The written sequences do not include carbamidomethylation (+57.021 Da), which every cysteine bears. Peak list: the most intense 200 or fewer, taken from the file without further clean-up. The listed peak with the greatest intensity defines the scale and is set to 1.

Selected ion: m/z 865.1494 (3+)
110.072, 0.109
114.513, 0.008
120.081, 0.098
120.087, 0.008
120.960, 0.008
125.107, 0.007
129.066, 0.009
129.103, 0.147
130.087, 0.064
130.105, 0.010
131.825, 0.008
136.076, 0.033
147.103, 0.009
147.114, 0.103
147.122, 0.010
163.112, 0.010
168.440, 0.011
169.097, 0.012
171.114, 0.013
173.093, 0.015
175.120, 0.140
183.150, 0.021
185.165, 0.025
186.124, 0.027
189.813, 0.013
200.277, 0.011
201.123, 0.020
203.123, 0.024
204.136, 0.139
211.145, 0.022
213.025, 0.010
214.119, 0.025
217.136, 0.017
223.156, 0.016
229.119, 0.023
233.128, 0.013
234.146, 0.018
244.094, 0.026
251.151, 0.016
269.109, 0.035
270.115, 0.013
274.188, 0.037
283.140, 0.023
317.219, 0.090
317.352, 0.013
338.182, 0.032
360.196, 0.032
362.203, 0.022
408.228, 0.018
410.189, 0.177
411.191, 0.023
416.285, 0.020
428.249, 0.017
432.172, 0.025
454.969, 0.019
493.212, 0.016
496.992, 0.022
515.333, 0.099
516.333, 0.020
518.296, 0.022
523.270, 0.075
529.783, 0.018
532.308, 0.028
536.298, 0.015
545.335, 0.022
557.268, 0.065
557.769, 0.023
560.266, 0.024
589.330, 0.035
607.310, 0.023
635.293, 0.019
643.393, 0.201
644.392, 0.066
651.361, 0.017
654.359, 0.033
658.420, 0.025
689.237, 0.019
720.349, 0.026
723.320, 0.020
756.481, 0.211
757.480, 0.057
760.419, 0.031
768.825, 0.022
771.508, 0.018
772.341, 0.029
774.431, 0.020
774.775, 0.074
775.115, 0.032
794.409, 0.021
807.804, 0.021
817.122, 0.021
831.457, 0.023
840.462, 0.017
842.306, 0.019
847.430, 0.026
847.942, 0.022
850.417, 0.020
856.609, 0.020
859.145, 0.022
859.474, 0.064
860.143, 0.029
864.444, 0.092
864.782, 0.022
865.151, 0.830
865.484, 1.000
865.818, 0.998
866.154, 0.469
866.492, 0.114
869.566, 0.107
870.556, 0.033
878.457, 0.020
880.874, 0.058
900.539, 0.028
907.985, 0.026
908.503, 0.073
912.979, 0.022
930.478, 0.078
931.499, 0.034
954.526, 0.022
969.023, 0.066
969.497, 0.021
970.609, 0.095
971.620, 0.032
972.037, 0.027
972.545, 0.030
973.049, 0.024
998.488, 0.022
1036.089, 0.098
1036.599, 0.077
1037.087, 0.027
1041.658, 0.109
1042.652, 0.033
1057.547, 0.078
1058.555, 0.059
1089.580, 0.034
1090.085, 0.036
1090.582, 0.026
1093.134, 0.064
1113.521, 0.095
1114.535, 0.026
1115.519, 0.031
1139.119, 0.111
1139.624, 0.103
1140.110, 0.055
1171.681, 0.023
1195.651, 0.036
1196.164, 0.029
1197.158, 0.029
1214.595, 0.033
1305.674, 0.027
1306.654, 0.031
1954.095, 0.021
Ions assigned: 147.114 -> y1 | 204.136 -> y2 | 317.219 -> y3 | 416.285 -> y4 | 545.335 -> y5 | 658.420 -> y6 | 771.508 -> y7 | 900.539 -> y8 | 907.985 -> y16^2 | 972.037 -> y17^2 | 1036.089 -> y18^2 | 410.189 -> b3 | 523.270 -> b4 | 651.361 -> b5 | 654.359 -> b11^2 | 1089.580 -> b18^2 | 1139.119 -> b19^2 | 1195.651 -> b20^2 | 129.103 -> y1-H2O | 130.087 -> y1-NH3 | 186.124 -> y2-H2O | 859.145 -> prec-H2O^3 | 859.474 -> prec-NH3^3 | 865.151 -> prec^3 | 428.249 -> internal KGEL | 110.072 -> H immonium | 130.105 -> y1-H2O+i | 411.191 -> b3+i | 865.484 -> prec^3+i | 865.818 -> prec^3+2i | 866.154 -> prec^3+3i | 972.545 -> y17^2+i | 973.049 -> y17^2+2i | 1036.599 -> y18^2+i | 1090.085 -> b18^2+i | 1090.582 -> b18^2+2i | 1139.624 -> b19^2+i
Proposed peptide: (+42.01)-MVHIKKGELTQEEKELLEVIGK
Certainty: 99%
Elemental formula: C115H197N29O36S
Calculated monoisotopic mass: 2592.4197 Da
Cleavages seen: 13 of 21
Protein match: Ankyrin repeat and MYND domain-containing protein 2 (ANKMY2, Q8IV38)
Protein positions: 1-22
Organism: Homo sapiens
Measured neutral mass: 2592.426 Da
Residues whose order the peaks leave open: M1-H3, G7-Q11, E12-K14

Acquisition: Material from Homo sapiens was analysed. enzyme=trypsin. Peptide fragmentation: HCD.